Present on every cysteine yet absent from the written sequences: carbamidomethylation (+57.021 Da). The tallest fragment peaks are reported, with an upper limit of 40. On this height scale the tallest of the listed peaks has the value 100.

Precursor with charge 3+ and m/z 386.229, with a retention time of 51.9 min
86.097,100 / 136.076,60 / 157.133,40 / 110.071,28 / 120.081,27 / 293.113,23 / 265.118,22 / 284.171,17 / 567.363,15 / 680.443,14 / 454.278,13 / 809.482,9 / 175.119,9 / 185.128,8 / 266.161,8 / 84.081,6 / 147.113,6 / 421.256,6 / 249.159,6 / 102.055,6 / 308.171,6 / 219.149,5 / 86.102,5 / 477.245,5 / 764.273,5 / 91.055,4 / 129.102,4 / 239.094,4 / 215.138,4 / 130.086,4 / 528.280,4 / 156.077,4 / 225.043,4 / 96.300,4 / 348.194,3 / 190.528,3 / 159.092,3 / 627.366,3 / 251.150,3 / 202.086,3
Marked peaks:
147.113 y1 +K
284.171 y2 +H
454.278 y4 +GL
567.363 y5 +L
680.443 y6 +I
809.482 y7 +E
185.128 b2 +AL
348.194 b3 +Y
129.102 y1-18
130.086 y1-17
266.161 y2-18
157.133 a2
251.150 int LH
265.118 int YE-28
293.113 int YE
308.171 int GLH
421.256 int LGLH
84.081 immonium K-17
86.097 immonium L/I
102.055 immonium E
110.071 immonium H
136.076 immonium Y
Assignment: ALYEILGLHK (0.99)
PTMs: none
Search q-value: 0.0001
Organism: Ovis aries
Measured neutral mass: 1155.665 Da
Residues whose order the peaks leave open: A1-L2, G7-L8

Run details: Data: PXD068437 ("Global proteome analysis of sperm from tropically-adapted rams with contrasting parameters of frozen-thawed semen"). Organism of origin: Ovis aries. Experimental condition: strain: hair sheep. The digesting enzyme was trypsin. Spectra were acquired on Q Exactive Plus.